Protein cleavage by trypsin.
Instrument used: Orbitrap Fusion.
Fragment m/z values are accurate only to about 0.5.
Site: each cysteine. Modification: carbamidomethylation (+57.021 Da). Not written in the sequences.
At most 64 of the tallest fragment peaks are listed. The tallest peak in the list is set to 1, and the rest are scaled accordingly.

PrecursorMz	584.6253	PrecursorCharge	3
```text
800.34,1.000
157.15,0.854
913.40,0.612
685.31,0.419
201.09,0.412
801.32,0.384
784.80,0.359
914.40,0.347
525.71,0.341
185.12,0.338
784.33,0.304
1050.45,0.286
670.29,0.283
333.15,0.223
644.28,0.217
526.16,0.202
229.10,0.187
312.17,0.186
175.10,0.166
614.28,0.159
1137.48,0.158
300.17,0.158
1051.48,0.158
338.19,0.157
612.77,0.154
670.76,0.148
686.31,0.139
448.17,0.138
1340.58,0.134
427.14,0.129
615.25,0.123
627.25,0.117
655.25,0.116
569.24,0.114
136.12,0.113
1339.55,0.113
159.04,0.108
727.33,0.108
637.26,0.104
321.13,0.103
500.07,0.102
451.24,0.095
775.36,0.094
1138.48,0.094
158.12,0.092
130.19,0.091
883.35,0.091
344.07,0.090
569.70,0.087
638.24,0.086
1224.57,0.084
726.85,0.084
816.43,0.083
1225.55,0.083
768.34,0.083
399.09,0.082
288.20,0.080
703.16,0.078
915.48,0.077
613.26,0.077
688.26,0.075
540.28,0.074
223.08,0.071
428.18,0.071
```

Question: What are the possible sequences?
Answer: {"AIDIDSSHIDAYIYR": "99%"}

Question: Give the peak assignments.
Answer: y1 (175.10) | y2 (338.19) | y3 (451.24) | y4 (614.28) | y5 (685.31) | y6 (800.34) | y7 (913.40) | y8 (1050.45) | y8++ (525.71) | y9 (1137.48) | y9++ (569.24) | y10 (1224.57) | y10++ (612.77) | y11 (1339.55) | y11++ (670.29) | y12++ (727.33) | y13++ (784.80) | b2 (185.12) | b3 (300.17) | y2-NH3 (321.13) | y7-H2O++ (448.17) | y13-H2O++ (775.36) | a2 or y1-H2O (157.15) | Y immonium (136.12) | y5 isotope (686.31) | y6 isotope (801.32) | y7 isotope (914.40) | y8 isotope (1051.48)